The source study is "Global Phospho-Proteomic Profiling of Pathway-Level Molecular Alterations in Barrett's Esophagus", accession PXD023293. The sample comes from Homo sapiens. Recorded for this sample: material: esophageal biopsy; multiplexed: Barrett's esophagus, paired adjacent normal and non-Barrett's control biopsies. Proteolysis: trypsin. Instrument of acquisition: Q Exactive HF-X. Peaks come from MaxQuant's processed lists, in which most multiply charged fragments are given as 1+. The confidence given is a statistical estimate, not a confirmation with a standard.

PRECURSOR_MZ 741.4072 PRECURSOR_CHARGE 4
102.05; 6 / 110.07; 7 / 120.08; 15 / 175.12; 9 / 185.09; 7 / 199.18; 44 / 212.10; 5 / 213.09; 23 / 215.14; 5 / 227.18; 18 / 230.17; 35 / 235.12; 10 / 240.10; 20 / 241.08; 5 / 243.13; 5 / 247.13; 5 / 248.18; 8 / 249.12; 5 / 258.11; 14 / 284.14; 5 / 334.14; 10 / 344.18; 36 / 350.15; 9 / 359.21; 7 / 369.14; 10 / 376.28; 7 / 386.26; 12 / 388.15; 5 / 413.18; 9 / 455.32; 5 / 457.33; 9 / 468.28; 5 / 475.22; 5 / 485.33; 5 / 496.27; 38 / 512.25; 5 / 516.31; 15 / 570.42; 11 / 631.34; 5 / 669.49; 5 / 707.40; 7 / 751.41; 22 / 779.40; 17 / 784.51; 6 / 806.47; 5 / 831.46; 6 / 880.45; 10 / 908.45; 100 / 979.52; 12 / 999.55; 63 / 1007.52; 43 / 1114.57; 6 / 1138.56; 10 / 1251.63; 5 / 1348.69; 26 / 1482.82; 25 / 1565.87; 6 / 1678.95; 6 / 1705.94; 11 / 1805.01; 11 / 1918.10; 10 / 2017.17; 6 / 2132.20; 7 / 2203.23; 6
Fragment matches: y(1) +R (175.12), y(4) +EVL (516.31), y(5) +D (631.34), y(7) +TV (831.46), y(9) +PA (999.55), y(10) +D (1114.57), y(11) +H (1251.63), y(12) +P (1348.69), y(13) +K(tmt) (1705.94), y(14) +V (1805.01), y(15) +I (1918.10), y(16) +V (2017.17), y(18) +AD (2203.23), b(2) +LL (227.18), a(2) (199.18), int. FAD (334.14), int. PHD (350.15), int. IVK(tmt) (570.42), int. VIVK(tmt) (669.49), int. K(tmt)PHD (707.40), immonium E (102.05), immonium H (110.07), immonium F (120.08), whole tag (230.17)
Proposed sequence: LLEQEFADVIVK(tmt)PHDPATVDEVLR
Chance of being right: 99%
Close rivals: none
PTMs: a TMT 6/10/11-plex tag on K12; Theoretical neutral mass: 2961.6014 Da; Precursor error: -0.6 ppm; Explained intensity: 39%; Bonds covered: 14 of 23; Source protein: Cornulin (CRNN, Q9UBG3); Neutral mass: 2961.600 Da; Stretches of unproven order: E3-F6, A7-D8, P16-A17, T18-V19, E21-L23